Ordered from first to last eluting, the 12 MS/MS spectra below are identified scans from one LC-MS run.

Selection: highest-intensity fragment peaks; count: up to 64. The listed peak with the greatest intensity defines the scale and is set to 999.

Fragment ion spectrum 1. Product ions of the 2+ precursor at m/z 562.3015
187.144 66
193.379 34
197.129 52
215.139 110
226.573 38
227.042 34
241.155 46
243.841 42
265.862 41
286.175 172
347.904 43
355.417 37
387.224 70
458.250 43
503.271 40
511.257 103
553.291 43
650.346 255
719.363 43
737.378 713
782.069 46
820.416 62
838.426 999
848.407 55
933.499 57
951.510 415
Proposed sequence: TALTSSSTTVR
Confidence in the match: 90%
Also possible: none in contention
Modified residues: none; Mass error: +0.3 ppm
Matched peaks: y6+ (650.346), y7+ (737.378), y8+ (838.426), y9+ (951.510), b3+ (286.175), b4+ (387.224), y7-H2O+ (719.363), y8-H2O+ (820.416), y9-H2O+ (933.499), parent-H2O++ (553.291), LT-CO internal (187.144), LT-H2O internal (197.129), LT internal (215.139)

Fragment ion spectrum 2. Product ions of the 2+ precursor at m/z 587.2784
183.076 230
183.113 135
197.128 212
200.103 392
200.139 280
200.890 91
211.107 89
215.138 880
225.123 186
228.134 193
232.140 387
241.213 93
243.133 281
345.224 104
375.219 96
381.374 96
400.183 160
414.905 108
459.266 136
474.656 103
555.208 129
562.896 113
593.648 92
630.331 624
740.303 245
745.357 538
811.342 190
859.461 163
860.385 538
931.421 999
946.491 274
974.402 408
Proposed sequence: ELADDGNNLGR
Confidence in the match: 99%
Also possible: none in contention
Modified residues: none; Mass error: +0.1 ppm
Matched peaks: y2+ (232.140), y3+ (345.224), y4+ (459.266), y6+ (630.331), y7+ (745.357), y8+ (860.385), y9+ (931.421), b2+ (243.133), b2-H2O+ (225.123), a2+ (215.138), NL-CO internal (200.139), NL internal (228.134)

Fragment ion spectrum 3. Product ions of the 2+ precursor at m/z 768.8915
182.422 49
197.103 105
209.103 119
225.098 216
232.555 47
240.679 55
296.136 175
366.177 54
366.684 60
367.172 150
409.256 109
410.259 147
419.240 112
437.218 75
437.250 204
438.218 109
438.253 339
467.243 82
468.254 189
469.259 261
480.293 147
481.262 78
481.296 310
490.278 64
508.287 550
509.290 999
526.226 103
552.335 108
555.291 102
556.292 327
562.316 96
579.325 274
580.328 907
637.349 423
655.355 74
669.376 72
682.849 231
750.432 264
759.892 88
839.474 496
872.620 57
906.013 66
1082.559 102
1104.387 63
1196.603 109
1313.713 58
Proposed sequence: ATPANNEPALSQAPR
Confidence in the match: 90%
Also possible: none in contention
Modified residues: none; Mass error: -0.5 ppm
Matched peaks: y8+ (839.474), y10+ (1082.559), y11+ (1196.603), y13++ (682.849), b5-H2O+ (437.218), parent-H2O++ (759.892)

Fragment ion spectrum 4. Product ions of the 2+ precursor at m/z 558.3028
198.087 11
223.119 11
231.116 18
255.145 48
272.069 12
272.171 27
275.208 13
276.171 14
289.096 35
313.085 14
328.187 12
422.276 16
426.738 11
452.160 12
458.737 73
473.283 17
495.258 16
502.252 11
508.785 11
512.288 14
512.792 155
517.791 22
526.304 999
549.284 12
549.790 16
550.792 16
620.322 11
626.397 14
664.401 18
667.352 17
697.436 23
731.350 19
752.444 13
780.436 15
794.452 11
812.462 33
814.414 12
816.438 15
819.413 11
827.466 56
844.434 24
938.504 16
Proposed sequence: M(ox)RDALQIPR
Confidence in the match: 90%
Also possible: none in contention
Modified residues: oxidation on M1; Mass error: -0.6 ppm
Matched peaks: y2+ (272.171), y5+ (626.397), y6+ (697.436), y7+ (812.462), b6+ (731.350), b7+ (844.434), y2-NH3+ (255.145), y7-H2O+ (794.452), b6-CH4SO+ (667.352), b7-CH4SO+ (780.436), a7+ (816.438), parent-CH4SO++ (526.304), parent-NH3++ (549.790)

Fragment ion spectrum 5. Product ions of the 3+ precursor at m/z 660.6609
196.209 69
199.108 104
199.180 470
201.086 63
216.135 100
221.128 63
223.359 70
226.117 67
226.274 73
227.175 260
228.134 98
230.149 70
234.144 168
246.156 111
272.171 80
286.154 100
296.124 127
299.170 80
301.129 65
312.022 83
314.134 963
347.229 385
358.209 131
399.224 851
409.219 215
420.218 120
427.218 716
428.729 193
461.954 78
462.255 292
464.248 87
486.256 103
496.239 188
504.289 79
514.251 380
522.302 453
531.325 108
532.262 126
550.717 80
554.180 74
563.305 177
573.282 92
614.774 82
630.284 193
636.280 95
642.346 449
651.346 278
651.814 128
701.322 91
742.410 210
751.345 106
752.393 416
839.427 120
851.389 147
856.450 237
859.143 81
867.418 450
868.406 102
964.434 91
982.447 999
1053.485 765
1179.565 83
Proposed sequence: LLTKGDNNAADDTELYAR
Confidence in the match: 99%
Also possible: none in contention
Modified residues: none; Mass error: +0.6 ppm
Matched peaks: y2+ (246.156), y3+ (409.219), y4+ (522.302), y5+ (651.346), y6+ (752.393), y7+ (867.418), y8+ (982.447), y9+ (1053.485), b2+ (227.175), b7+ (742.410), b8+ (856.450), b8++ (428.729), b9++ (464.248), y4-H2O+ (504.289), y8-H2O+ (964.434), b8-NH3+ (839.427), b8-NH3++ (420.218), a2+ (199.180), TK internal (230.149)

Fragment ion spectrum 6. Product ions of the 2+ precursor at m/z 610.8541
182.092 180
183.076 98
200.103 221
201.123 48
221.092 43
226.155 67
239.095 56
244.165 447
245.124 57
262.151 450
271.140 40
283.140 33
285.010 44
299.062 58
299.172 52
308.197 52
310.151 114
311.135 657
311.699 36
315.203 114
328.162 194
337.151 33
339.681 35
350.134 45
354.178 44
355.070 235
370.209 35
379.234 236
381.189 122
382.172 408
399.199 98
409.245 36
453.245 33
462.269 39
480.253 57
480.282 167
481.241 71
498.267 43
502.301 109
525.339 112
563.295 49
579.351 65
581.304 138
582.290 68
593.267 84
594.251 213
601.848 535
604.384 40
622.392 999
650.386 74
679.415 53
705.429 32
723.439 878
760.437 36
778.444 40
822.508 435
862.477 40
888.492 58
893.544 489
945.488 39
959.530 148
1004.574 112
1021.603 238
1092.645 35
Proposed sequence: QAQAVTPPLAPK
Confidence in the match: 99%
Also possible: none in contention
Modified residues: none; Mass error: +1.0 ppm
Matched peaks: y2+ (244.165), y3+ (315.203), y5+ (525.339), y6+ (622.392), y6++ (311.699), y7+ (723.439), y8+ (822.508), y9+ (893.544), y10+ (1021.603), y11+ (1092.645), b2+ (200.103), b3+ (328.162), b4+ (399.199), b5+ (498.267), y2-H2O+ (226.155), y7-H2O+ (705.429), y10-NH3+ (1004.574), y10-H2O++ (502.301), b2-H2O+ (182.092), b2-NH3+ (183.076), b3-H2O+ (310.151), b3-NH3+ (311.135), b4-H2O+ (381.189), b4-NH3+ (382.172), b5-H2O+ (480.253), b5-NH3+ (481.241), b6-H2O+ (581.304), b6-NH3+ (582.290), b9-H2O+ (888.492), b10-H2O+ (959.530), parent-H2O++ (601.848), VT internal (201.123), AQA internal (271.140), QAV internal (299.172), PPL internal (308.197), AQAV internal (370.209), PPLA internal (379.234), TPPL internal (409.245)

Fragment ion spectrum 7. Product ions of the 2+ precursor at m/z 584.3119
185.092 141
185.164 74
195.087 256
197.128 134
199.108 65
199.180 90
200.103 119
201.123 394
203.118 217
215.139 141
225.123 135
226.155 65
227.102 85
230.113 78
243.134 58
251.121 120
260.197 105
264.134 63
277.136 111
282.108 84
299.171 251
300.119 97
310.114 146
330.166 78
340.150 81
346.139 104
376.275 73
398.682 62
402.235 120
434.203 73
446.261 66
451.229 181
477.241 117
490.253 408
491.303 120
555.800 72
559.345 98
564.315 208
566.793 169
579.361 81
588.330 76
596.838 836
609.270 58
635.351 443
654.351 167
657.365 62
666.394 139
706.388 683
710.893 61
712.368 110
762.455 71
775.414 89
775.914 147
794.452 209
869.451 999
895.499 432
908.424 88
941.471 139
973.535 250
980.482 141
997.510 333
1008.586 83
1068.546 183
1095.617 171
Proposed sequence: VAQYAALFER
Confidence in the match: 99%
Also possible: none in contention
Modified residues: none; Mass error: +0.7 ppm
Matched peaks: y3+ (451.229), y4+ (564.315), y5+ (635.351), y6+ (706.388), y7+ (869.451), y8+ (997.510), y9+ (1068.546), b3+ (299.171), y3-NH3+ (434.203), y8-NH3+ (980.482), y8-H2O++ (490.253)
Likely interfering peptide: SIELDPSLTQSYIKR (3+, m/z 583.98): b2+ (201.123), b3+ (330.166), y4+ (579.361), y5+ (666.394), y6+ (794.452), y7+ (895.499), y8+ (1008.586), y9+ (1095.617)

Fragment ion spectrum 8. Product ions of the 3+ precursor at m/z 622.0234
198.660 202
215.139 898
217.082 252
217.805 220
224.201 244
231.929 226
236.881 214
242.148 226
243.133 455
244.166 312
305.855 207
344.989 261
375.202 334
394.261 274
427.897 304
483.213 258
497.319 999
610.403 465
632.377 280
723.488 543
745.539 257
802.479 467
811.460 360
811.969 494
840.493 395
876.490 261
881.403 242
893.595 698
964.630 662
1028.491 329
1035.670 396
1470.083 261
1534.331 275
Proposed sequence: IESEELQAAGIILPRPK
Confidence in the match: 99%
Also possible: none in contention
Modified residues: none; Mass error: +1.0 ppm
Matched peaks: y2+ (244.166), y4+ (497.319), y5+ (610.403), y6+ (723.488), y8+ (893.595), y9+ (964.630), y10+ (1035.670), y15++ (811.460), b2+ (243.133), b10+ (1028.491), a2+ (215.139), ES internal (217.082), LQ internal (242.148)

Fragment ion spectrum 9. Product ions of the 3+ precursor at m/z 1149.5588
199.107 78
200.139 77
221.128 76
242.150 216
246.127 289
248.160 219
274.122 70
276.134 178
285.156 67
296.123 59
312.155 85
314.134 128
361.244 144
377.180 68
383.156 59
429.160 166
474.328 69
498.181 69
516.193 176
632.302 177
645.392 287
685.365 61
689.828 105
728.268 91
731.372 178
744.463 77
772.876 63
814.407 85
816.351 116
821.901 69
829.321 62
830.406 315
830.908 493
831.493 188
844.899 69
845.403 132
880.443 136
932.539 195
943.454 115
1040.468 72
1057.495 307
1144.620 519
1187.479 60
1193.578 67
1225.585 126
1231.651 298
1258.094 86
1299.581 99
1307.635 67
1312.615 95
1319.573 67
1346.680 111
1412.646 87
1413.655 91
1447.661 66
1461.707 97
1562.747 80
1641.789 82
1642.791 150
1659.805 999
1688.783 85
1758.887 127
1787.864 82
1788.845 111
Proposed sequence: LQKWEEENPASTFQVPTDDSPDTSVGNIITK
Confidence in the match: 99%
Also possible: none in contention
Modified residues: none; Mass error: +0.6 ppm
Matched peaks: y2+ (248.160), y3+ (361.244), y4+ (474.328), y6+ (645.392), y7+ (744.463), y8+ (831.493), y9+ (932.539), y11+ (1144.620), y12+ (1231.651), y13+ (1346.680), y14+ (1461.707), y15+ (1562.747), y16+ (1659.805), y16++ (830.406), y17+ (1758.887), b2+ (242.150), b5+ (685.365), b6+ (814.407), b7+ (943.454), b8+ (1057.495), b10+ (1225.585), b11+ (1312.615), b12+ (1413.655), b14+ (1688.783), b14++ (844.899), b15+ (1787.864), y15-H2O++ (772.876), y16-H2O+ (1641.789), y16-NH3+ (1642.791), y16-NH3++ (821.901), b8-NH3+ (1040.468), b23-H2O++ (1299.581), PT internal (199.107), FQ internal (276.134), GNI internal (285.156), PTD-H2O internal (296.123), PTD internal (314.134), TFQ internal (377.180), PTDD internal (429.160), PTDDS internal (516.193), PASTFQ internal (632.302), y16++ isotope (830.908), b14++ isotope (845.403)

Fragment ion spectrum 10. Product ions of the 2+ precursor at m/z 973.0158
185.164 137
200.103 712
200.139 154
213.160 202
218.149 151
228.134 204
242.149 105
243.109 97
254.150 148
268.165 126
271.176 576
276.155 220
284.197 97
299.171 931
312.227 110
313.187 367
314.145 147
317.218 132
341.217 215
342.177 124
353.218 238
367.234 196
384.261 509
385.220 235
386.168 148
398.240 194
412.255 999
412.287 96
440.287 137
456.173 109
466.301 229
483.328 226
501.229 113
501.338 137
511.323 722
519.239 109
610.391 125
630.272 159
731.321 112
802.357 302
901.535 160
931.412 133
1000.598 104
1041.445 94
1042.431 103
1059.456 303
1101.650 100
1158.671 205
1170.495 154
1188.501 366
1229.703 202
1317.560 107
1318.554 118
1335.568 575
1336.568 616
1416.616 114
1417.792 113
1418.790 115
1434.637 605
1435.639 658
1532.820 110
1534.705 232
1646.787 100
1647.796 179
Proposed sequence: AAGGGVDSTAGTVTALDAIVAK
Confidence in the match: 90%
Also possible: none in contention
Modified residues: none; Mass error: +0.3 ppm
Matched peaks: y2+ (218.149), y3+ (317.218), y5+ (501.338), y9+ (901.535), y10+ (1000.598), y11+ (1101.650), y12+ (1158.671), y13+ (1229.703), y15+ (1417.792), y16+ (1532.820), b3+ (200.103), b5+ (314.145), y2-H2O+ (200.139), y15+ isotope (1418.790)

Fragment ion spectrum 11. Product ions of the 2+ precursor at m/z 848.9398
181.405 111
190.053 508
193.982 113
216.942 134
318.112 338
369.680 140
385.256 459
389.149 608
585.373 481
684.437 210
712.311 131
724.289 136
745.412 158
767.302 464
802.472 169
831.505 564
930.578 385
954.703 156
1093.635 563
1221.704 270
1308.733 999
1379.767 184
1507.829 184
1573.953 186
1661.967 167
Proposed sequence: (ac)-M(ox)QASQYVFVSLPLR
Confidence in the match: 99%
Also possible: none in contention
Modified residues: acetylation on the N-terminus and oxidation on M1; Mass error: -0.2 ppm
Matched peaks: y3+ (385.256), y5+ (585.373), y6+ (684.437), y7+ (831.505), y8+ (930.578), y9+ (1093.635), y10+ (1221.704), y11+ (1308.733), y12+ (1379.767), y13+ (1507.829), b1+ (190.053), b2+ (318.112), b3+ (389.149), b6+ (767.302), y13-H2O++ (745.412)

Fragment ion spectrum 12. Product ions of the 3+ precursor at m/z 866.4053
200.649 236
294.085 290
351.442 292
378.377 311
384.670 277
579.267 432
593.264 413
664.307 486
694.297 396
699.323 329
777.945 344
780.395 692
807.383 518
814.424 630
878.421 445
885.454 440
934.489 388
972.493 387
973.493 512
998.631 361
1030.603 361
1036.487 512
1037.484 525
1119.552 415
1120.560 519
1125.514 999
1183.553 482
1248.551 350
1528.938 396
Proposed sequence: NAGPQAAAVGC(cam)AGFAAFSAAIDAWM(ox)R
Confidence in the match: 90%
Also possible: none in contention
Modified residues: carbamidomethylation on C11 and oxidation on M25; Mass error: -0.4 ppm
Matched peaks: y4+ (579.267), y5+ (694.297), y6+ (807.383), y7+ (878.421), y9+ (1036.487), y10+ (1183.553), b9+ (780.395), b13+ (1125.514), y7-CH4SO+ (814.424), y8-CH4SO+ (885.454), y9-CH4SO+ (972.493), y10-CH4SO+ (1119.552), b7-NH3+ (593.264), b8-NH3+ (664.307), y9+ isotope (1037.484), y10-CH4SO+ isotope (1120.560)

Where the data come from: The analysed material came from Thermochaetoides thermophila. The sample: material: purified mitochondrial complex I. Protease: trypsin. Acquired on Orbitrap Fusion Lumos with HCD.